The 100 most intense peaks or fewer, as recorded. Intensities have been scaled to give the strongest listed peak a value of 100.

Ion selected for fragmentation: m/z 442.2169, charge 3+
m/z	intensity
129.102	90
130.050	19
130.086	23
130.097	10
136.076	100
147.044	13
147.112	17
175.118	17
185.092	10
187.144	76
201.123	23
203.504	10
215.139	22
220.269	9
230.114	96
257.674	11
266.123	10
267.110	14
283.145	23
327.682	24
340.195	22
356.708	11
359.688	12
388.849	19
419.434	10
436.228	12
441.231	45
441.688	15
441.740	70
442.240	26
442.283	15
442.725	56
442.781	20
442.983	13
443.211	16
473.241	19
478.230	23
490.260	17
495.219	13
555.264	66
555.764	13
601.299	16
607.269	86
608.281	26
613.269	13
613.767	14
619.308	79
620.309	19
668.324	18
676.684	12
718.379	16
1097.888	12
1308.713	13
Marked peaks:
147.112  y1
490.260  y4
619.308  y5
359.688  y6^2
478.230  b4
607.269  b5
129.102  y1-18
130.086  y1-17
601.299  y5-18
136.076  immonium Y
620.309  y5 M+1
Suggested sequence: KYDAEVEQNTK
Certainty: 99%
Runners-up: nothing close
Precursor mass error: -1.3 ppm | Cleavages seen: 5 of 10 | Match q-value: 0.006 | From protein: Myosin-2 heavy chain (mhcA, P08799) | Residues: 1742-1752 | Order not shown by the fragments: K1-A4, Q8-T10

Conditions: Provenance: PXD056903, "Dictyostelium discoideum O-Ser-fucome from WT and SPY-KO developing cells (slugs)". This sample is of Dictyostelium discoideum origin. Experimental condition: strain: AX3; genotype: wild type; treatment: immunoprecipitation with anti-O-Ser-fucose antibody; extract: anti-FOS immunoprecipitate. The digest was prepared with trypsin. The measurements used Q Exactive Plus as the mass spectrometer and HCD for fragmentation.